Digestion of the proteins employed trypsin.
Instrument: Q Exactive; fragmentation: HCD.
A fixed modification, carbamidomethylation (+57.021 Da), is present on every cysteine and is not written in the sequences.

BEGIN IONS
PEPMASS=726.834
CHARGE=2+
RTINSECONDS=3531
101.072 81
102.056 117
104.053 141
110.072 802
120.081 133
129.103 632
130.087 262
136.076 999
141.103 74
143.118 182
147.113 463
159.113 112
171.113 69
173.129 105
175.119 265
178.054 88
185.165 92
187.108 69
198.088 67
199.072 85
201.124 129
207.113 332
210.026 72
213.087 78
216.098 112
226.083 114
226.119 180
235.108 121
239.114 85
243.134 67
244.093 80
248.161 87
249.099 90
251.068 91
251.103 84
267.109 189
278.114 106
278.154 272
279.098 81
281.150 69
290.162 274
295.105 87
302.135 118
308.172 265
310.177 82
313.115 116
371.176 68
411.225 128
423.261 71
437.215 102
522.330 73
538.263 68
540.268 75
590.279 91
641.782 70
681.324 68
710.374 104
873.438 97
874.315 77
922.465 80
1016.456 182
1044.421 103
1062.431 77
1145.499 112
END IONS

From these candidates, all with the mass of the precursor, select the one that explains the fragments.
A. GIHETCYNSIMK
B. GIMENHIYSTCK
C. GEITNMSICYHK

It's A: GIHETCYNSIMK.

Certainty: high
Peak labels: 102.056 imm. E | 104.053 imm. M | 110.072 imm. H | 129.103 y1-H2O | 130.087 y1-NH3 | 136.076 imm. Y | 143.118 a2 | 147.113 y1 | 171.113 b2 | 173.129 internal SI-CO | 201.124 internal SI | 239.114 internal HE-CO | 249.099 internal HE-H2O | 267.109 internal HE | 278.114 internal YN | 278.154 y2 | 290.162 b3-H2O | 308.172 b3 | 437.215 b4 | 538.263 b5 | 641.782 y10++ | 1016.456 y8 | 1044.421 b9-H2O | 1062.431 b9 | 1145.499 y9